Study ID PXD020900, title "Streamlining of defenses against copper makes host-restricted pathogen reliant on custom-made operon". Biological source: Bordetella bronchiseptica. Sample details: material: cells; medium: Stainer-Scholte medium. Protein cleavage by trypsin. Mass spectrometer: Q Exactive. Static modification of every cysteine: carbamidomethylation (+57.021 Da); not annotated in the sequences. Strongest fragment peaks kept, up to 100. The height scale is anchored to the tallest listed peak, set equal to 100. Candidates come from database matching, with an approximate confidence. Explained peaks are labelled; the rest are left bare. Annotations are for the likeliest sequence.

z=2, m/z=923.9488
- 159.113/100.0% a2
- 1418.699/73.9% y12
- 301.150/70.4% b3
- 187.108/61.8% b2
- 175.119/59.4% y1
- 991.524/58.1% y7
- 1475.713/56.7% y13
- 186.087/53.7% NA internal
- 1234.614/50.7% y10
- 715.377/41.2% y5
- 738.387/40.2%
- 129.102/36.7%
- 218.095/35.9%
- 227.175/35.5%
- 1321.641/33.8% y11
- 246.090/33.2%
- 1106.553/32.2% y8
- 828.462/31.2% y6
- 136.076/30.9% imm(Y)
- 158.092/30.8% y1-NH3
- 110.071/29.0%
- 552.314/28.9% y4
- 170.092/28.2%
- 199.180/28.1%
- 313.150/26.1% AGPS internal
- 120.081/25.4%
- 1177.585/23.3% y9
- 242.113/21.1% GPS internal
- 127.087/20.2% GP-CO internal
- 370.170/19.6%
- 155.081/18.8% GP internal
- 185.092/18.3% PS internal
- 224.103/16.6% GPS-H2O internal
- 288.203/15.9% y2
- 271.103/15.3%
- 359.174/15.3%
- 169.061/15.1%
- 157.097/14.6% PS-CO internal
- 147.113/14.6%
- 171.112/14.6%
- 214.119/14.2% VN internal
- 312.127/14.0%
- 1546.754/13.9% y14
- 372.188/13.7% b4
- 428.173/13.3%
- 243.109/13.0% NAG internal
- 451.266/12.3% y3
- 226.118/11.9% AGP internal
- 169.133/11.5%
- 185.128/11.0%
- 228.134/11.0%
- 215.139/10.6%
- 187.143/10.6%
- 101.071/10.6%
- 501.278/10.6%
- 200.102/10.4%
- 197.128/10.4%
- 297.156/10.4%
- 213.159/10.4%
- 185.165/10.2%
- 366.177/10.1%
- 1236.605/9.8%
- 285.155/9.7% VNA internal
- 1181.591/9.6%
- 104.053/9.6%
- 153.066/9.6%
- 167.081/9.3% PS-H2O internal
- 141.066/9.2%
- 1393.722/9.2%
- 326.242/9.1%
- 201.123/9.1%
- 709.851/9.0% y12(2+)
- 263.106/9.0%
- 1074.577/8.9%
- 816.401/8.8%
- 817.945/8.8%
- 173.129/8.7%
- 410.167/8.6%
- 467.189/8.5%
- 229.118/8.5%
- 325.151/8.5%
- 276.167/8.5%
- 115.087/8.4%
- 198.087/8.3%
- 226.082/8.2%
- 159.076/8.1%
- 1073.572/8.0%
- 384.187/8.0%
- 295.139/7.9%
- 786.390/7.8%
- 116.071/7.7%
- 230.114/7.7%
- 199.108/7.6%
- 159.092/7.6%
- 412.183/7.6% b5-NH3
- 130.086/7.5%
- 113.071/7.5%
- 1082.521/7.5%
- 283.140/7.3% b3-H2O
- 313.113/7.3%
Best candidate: SVNAGPSGADYLYTYLR (very strong, 99%)
Share of listed intensity explained: 57%
Bonds covered: 15 of 16
From protein: Cytochrome c1 family protein (L490_4695, A0ABR4RKC3)
Protein's organism: Bordetella bronchiseptica
Observed mass: 1845.883 Da
Residues whose order the peaks leave open: S1-V2